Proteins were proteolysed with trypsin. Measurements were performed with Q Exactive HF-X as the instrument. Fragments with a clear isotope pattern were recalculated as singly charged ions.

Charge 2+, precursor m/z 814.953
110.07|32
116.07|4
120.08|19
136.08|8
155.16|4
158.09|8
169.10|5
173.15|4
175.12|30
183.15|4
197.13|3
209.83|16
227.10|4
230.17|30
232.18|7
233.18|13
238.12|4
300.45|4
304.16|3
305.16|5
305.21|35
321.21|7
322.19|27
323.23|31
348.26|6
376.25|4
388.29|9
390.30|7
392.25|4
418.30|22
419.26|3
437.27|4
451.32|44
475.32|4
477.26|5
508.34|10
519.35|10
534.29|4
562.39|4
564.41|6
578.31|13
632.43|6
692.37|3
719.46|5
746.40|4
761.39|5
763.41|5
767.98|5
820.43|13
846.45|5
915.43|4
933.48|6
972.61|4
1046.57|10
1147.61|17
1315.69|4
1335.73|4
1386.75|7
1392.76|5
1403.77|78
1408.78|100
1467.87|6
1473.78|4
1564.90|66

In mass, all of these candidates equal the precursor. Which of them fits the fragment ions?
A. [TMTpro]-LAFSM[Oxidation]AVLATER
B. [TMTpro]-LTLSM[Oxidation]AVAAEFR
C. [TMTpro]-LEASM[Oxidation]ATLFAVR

The answer is B. Counting the matched b and y ions gives 3 for A, 8 for B and 2 for C.

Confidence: very strong, 99%
Identified fragments: 120.08 immonium F | 158.09 y1-NH3 | 175.12 y1 | 305.16 y2-NH3 | 305.21 whole tag | 322.19 y2 | 390.30 a1 | 418.30 b1 | 519.35 b2 | 632.43 b3 | 692.37 y6 | 719.46 b4 | 763.41 y7 | 846.45 y8-CH4SO | 933.48 y9-CH4SO | 972.61 b7-CH4SO | 1046.57 y10-CH4SO | 1147.61 y11-CH4SO